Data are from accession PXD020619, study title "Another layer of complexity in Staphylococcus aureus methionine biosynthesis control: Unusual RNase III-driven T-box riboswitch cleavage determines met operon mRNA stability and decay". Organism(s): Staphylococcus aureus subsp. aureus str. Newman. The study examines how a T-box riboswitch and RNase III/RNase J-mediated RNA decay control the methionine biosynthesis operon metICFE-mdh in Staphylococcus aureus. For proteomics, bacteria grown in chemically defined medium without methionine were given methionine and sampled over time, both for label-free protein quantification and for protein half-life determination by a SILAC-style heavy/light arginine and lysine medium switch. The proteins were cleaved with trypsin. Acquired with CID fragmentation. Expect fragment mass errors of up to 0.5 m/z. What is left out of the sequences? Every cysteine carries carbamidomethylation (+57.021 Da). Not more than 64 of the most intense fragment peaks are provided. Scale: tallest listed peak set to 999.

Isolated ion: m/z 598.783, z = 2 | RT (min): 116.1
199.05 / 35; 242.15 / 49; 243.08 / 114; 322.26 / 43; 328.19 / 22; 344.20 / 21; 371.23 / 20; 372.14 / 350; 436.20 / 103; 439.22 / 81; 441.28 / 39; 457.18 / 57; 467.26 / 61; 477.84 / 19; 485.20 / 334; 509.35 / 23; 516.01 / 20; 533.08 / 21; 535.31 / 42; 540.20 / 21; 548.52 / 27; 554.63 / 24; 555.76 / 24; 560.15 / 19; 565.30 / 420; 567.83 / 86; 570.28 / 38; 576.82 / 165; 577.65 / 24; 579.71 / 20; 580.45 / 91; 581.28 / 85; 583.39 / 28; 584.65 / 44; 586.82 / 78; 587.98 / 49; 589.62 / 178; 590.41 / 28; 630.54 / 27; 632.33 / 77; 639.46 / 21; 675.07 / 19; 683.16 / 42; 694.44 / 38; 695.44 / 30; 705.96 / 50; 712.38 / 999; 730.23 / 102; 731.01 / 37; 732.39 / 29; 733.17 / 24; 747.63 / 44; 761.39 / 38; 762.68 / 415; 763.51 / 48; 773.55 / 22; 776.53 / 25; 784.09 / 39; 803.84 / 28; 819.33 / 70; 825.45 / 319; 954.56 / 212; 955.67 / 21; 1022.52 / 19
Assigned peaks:
322.26,y(2) +FR
436.20,y(3) +N
565.30,y(4) +E
712.38,y(5) +F
825.45,y(6) +L
954.56,y(7) +E
535.31,y(8) 2+ +D
243.08,b(2) +(+26.02)-TD
372.14,b(3) +E
485.20,b(4) +L
632.33,b(5) +F
761.39,b(6) +E
1022.52,b(8) +NF
694.44,y(5)-H2O
467.26,b(4)-H2O
344.20,a(3)
589.62,precursor-H2O 2+
955.67,y(7) 13C
Putative IDs:
* (+26.02)-TDELFENFR (fairly high)
Modified residues: an acetaldehyde adduct on the N-terminus; Monoisotopic mass: 1195.5510 Da; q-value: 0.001; Residues whose order the peaks leave open: none